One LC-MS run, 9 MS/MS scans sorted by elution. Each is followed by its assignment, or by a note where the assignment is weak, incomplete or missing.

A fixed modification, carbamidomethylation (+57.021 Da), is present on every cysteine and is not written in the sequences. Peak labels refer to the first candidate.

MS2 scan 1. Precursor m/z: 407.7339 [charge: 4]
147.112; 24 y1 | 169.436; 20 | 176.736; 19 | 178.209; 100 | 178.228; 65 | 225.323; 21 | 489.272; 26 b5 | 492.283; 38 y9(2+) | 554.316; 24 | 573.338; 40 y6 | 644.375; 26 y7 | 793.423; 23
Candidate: KTSATVGPK[GG]APSGGKK
Assignment confidence: strong, 85%
Calculated monoisotopic mass: 1626.9053 Da; Error: +0.7 ppm; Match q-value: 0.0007

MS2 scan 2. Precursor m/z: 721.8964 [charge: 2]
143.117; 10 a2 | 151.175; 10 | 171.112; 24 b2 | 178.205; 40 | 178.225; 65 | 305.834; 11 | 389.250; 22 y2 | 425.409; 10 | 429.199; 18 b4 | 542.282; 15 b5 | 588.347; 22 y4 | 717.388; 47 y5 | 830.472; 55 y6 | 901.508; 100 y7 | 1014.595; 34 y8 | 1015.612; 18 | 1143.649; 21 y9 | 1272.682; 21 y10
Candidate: VAEELALEQAK[GG]K
Assignment confidence: strong, 85%
Close rivals: VAEELALEQAKK[GG] [very weak, 15%]
The peaks do not settle the modification site.
Calculated monoisotopic mass: 1441.7777 Da; Error: +0.4 ppm; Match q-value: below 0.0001

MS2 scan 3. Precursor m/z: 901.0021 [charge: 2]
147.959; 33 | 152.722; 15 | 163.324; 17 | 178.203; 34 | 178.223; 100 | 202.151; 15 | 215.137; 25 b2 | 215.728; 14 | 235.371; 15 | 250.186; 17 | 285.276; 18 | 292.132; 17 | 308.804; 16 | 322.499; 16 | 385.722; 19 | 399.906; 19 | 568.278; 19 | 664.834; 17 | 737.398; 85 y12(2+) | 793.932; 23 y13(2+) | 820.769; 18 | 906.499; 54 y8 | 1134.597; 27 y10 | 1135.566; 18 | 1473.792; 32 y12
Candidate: TILPK[GG]NNPPTIVHDK
Assignment confidence: strong, 90%
Calculated monoisotopic mass: 1799.9894 Da; Error: +0.1 ppm; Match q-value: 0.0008

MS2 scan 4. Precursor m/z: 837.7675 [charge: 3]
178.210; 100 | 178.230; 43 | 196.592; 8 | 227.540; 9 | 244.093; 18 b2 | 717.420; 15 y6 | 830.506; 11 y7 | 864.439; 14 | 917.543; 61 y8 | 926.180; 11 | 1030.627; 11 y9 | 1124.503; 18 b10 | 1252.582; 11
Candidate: DQVAIHEAMEQQTISITK[GG]AGVK
Assignment confidence: strong, 85%
Calculated monoisotopic mass: 2510.2799 Da; Error: +0.3 ppm; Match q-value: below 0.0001

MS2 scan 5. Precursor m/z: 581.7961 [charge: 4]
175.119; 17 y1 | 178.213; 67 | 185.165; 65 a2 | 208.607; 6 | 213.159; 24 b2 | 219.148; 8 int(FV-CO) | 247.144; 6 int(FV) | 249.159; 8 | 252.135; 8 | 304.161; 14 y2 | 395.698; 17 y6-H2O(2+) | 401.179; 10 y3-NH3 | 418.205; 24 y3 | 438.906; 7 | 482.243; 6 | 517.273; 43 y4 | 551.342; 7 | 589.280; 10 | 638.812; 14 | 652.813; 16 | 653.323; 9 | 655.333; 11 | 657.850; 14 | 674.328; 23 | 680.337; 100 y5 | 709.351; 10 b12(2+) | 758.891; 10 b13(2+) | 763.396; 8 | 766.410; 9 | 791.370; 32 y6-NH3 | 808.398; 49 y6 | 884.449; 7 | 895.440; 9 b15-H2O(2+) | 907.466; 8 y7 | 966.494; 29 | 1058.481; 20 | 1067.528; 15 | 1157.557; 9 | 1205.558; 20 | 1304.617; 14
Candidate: IVGCSVHK[GG]GFAFVQYVNER
Assignment confidence: strong, 90%
Calculated monoisotopic mass: 2323.1532 Da; Error: +0.9 ppm; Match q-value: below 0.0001

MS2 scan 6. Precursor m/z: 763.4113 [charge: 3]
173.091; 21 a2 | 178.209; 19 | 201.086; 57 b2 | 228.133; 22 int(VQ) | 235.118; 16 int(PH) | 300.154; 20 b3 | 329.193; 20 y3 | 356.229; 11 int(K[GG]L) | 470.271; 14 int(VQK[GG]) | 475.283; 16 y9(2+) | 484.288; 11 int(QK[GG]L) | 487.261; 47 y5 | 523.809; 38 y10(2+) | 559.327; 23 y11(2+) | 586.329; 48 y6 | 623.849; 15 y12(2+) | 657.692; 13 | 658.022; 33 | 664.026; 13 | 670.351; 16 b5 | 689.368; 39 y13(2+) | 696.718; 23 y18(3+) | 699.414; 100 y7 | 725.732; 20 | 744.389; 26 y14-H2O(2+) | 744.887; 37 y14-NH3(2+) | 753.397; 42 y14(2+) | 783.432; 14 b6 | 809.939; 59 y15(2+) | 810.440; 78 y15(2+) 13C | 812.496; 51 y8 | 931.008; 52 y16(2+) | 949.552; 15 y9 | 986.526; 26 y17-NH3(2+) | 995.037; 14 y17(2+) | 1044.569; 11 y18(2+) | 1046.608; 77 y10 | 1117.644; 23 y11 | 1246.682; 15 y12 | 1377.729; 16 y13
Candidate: AEVQK[GG]LQMEAPHIIVGTPGR
Assignment confidence: very strong, 99%
Calculated monoisotopic mass: 2287.2107 Da; Error: +0.6 ppm; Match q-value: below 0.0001

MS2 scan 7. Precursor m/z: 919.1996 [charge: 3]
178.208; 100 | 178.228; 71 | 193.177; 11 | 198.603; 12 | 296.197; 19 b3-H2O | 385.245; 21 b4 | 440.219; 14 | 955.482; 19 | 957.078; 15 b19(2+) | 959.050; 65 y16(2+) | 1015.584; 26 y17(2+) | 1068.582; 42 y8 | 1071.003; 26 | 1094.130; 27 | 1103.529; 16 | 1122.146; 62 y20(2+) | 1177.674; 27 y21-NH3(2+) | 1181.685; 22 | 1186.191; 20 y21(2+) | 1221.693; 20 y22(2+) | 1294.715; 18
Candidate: VTIAQGGVLPNIQAVLLPKK[GG]TESHK
Assignment confidence: weak, 45%
Close rivals: VTIAQGGVLPNIQAVLLPK[GG]KTESHK [weak, 40%]; VTIAQGGVLPNIQAVLLPKKTESHK[GG] [very weak, 5%]
The peaks do not settle the modification site.

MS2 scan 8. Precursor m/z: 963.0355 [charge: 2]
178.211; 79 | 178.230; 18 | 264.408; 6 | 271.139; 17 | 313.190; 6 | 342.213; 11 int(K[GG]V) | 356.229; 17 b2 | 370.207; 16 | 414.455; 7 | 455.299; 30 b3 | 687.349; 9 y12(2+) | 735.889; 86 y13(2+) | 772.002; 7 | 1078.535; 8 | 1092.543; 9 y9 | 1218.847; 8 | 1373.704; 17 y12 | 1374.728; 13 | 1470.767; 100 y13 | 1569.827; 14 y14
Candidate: LK[GG]VPPAINQFTQALDR
Assignment confidence: strong, 90%
Calculated monoisotopic mass: 1924.0530 Da; Error: +1.8 ppm; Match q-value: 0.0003

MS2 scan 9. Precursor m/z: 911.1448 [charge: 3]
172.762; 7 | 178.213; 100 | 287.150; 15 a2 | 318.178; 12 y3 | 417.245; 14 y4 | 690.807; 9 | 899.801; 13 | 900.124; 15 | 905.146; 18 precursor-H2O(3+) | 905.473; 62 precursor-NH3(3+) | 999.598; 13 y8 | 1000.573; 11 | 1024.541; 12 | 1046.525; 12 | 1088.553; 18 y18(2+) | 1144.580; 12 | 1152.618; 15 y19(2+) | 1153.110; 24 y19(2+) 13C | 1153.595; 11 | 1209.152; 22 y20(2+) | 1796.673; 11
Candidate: QWLQEIDRYASENVNK[GG]LLVGNK
Assignment confidence: strong, 90%
Calculated monoisotopic mass: 2730.4089 Da; Error: +1.3 ppm; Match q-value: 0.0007

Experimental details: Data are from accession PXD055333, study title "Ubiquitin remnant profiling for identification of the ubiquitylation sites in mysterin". This one is from Homo sapiens. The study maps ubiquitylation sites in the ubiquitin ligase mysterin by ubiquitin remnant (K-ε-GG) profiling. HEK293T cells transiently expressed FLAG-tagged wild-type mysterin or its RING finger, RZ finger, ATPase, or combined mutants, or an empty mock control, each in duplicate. Sample details: strain: HEK293T; material: cells; genotype: mysterin RING finger and ATPase mutant (H4014N/K2426A/K2775A) overexpression; extract: K-ε-GG ubiquitin remnant peptide enrichment. The digest was prepared with trypsin. Fragmentation: HCD; instrument: Orbitrap Fusion Lumos.